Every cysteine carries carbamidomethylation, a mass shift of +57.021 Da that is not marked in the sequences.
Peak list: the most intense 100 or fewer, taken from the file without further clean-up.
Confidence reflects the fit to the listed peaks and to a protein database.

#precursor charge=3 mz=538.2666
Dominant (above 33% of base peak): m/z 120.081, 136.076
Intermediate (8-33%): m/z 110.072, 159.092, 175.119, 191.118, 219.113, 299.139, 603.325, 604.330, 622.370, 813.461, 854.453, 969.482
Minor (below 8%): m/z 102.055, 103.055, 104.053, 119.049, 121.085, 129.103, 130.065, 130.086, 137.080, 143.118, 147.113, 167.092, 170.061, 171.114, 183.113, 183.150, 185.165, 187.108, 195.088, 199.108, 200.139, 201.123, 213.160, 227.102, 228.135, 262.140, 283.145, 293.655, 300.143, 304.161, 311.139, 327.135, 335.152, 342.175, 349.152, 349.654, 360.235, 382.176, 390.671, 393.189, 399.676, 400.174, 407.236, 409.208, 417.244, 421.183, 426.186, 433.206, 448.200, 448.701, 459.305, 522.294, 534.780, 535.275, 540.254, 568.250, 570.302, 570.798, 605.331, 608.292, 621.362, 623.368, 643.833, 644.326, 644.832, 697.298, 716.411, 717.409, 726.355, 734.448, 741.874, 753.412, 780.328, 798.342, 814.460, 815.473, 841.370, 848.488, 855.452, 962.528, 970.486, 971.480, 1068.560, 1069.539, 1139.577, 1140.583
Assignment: YYFAVDTMYVGRK (99%)
Chemical formula: C76H109N17O20S
Calculated mass: 1611.7755 Da
Bond coverage: 10 of 12
From protein: Protein YIF1B (YIF1B, Q5BJH7)
Location: 111-123
Order not shown by the fragments: G11-R12
Ion assignments: 104.05: imm M; 120.08: imm F; 121.09: imm F isotope; 129.10: y1-H2O; 130.09: y1-NH3; 136.08: imm Y; 137.08: imm Y isotope; 143.12: internal-AV-CO; 147.11: y1; 171.11: internal-AV; 191.12: internal-FA-CO; 219.11: internal-FA; 283.15: internal-YF-CO; 299.14: a2; 300.14: a2 isotope; 311.14: internal-YF; 327.14: b2; 360.24: y3; 382.18: internal-YFA; 433.21: internal-FAVD; 459.31: y4; 534.78: y9²⁺; 570.30: y10²⁺; 570.80: y10²⁺ isotope; 622.37: y5; 623.37: y5 isotope; 643.83: y11²⁺; 753.41: y6; 854.45: y7; 855.45: y7 isotope; 969.48: y8; 970.49: y8 isotope; 1068.56: y9; 1139.58: y10; 1140.58: y10 isotope

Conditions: Sample: Homo sapiens. Experimental condition: material: cells; extract: HLA class I bound peptides (immunoprecipitation); fraction: SCX fraction 3. The experiment used HCD for fragmentation.